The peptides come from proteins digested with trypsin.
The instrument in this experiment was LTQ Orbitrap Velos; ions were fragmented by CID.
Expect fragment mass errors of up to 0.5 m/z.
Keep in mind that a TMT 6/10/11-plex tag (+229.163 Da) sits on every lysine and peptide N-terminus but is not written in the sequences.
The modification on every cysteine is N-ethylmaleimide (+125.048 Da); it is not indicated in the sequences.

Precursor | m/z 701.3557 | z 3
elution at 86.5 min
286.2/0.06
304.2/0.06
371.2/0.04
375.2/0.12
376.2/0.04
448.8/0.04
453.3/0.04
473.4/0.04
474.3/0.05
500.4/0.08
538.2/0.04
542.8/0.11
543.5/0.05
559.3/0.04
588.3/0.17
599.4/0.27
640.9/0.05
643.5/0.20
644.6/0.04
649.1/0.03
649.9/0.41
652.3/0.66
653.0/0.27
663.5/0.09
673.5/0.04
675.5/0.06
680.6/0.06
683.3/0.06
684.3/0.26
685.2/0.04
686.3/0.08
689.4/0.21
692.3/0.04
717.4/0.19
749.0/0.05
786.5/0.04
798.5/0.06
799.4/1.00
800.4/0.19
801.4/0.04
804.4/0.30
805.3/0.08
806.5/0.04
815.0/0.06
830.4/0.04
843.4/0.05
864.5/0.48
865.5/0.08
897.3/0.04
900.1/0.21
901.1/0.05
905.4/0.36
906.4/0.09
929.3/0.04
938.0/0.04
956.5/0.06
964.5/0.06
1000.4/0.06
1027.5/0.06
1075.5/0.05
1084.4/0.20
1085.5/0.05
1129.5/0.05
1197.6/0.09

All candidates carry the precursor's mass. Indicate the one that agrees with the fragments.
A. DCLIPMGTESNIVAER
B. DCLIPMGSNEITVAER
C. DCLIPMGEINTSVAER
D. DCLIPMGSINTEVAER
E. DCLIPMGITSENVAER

E; DCLIPMGITSENVAER.

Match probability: 0.99
Fragment matches: 304.2: y2; 375.2: y3; 376.2: y3+i; 453.3: y8(2+); 474.3: y4; 538.2: y10(2+); 542.8: b7(2+); 588.3: y5; 599.4: b8(2+); 643.5: y12-H2O(2+); 649.9: b9(2+); 652.3: y12(2+); 684.3: b10-H2O(2+); 686.3: b3; 717.4: y6; 799.4: b4; 800.4: b4+i; 804.4: y7; 805.3: y7+i; 815.0: b12(2+); 864.5: b13(2+); 900.1: b14(2+); 905.4: y8; 906.4: y8+i; 964.5: b15(2+); 1027.5: b6; 1075.5: y10; 1084.4: b7; 1085.5: b7+i; 1197.6: b8